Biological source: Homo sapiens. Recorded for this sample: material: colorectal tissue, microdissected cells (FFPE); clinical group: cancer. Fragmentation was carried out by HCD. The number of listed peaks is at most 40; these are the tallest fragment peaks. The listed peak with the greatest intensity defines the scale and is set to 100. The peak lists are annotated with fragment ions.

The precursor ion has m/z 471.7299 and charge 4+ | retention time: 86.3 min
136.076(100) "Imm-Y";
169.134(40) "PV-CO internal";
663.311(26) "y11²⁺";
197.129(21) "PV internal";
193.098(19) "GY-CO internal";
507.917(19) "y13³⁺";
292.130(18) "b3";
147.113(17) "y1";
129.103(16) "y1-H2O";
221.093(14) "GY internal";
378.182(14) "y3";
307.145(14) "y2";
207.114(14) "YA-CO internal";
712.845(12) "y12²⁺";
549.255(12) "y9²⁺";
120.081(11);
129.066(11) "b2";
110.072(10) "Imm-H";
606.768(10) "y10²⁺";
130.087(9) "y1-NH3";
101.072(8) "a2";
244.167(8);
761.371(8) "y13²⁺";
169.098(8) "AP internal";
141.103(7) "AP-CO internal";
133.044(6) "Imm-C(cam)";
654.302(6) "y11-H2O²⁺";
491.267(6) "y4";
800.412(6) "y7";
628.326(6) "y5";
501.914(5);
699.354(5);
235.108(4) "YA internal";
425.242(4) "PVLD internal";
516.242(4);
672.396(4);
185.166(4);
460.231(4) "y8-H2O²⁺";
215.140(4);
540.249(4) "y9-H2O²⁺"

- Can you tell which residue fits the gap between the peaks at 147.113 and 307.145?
  Gap: 160.032 | Match: cysteine (C) with carbamidomethylation | Residue mass: 160.031

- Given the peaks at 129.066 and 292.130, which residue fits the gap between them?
  gap=163.064; residue=tyrosine (Y); residue mass=163.063

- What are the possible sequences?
  AGYAPVLDC[+57.0215]HTAHIAC[+57.0215]K 99%

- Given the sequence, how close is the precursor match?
  Theoretical m/z 471.7277; mass error +4.6 ppm.

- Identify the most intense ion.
  The peak at m/z 136.076 belongs to Imm-Y, i.e. the immonium ion of tyrosine.